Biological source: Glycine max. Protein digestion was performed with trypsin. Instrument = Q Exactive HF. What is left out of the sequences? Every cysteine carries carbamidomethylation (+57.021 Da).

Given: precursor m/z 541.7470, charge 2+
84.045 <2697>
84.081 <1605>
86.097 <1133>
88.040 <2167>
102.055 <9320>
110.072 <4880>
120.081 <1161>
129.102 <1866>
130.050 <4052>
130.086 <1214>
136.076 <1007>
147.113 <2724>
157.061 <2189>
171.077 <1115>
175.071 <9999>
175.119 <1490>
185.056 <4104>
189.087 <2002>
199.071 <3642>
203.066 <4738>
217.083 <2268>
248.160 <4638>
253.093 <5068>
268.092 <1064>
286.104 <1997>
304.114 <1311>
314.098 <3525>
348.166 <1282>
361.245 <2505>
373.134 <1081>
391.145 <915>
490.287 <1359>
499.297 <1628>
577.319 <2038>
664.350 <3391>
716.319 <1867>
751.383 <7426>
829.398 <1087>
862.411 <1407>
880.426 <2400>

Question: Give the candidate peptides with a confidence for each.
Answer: DSESSSELTK
Assignment confidence: high

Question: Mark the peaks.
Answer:
  84.05 immonium E-H2O
  84.08 immonium K-NH3
  86.10 immonium L/I
  88.04 a1
  102.06 immonium E
  129.10 y1-H2O
  130.09 y1-NH3
  147.11 y1
  175.07 a2
  185.06 b2-H2O
  189.09 int. SE-CO
  199.07 int. SE-H2O
  203.07 b2
  217.08 int. SE
  248.16 y2
  304.11 a3
  314.10 b3-H2O
  361.25 y3
  391.15 int. SESS
  490.29 y4
  577.32 y5
  664.35 y6
  751.38 y7
  862.41 y8-H2O
  880.43 y8

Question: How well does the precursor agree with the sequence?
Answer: The calculated value is m/z 541.7460, and the resulting error is +1.8 ppm.